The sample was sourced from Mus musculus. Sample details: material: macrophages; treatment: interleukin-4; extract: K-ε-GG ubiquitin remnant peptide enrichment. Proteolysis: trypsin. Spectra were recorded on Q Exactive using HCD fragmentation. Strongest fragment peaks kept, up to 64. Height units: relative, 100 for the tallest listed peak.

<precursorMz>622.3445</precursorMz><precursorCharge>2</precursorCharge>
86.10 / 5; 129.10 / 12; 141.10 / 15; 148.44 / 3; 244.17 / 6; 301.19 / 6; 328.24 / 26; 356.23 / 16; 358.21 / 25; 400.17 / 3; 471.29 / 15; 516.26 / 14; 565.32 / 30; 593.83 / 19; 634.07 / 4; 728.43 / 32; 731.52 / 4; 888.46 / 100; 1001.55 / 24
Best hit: K[GG]LC[Carbamidomethyl]GTVLGGPK - 99%
Modifications: a diglycine remnant of ubiquitin on K1 and carbamidomethylation on C3; Molecular formula: C53H94N16O16S; Mass error: -0.8 ppm; Intensity explained: 78%; Bond coverage: 7 of 10; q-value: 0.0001; Protein match: Cathepsin B (Ctsb, P10605); Species: Mus musculus
Ion assignments: {"imm(L/I)": 86.10, "y1-H2O": 129.10, "y2": 244.17, "y3": 301.19, "a2": 328.24, "b2": 356.23, "y4": 358.21, "y5": 471.29, "b3": 516.26, "y8": 728.43, "y9": 888.46, "y10": 1001.55}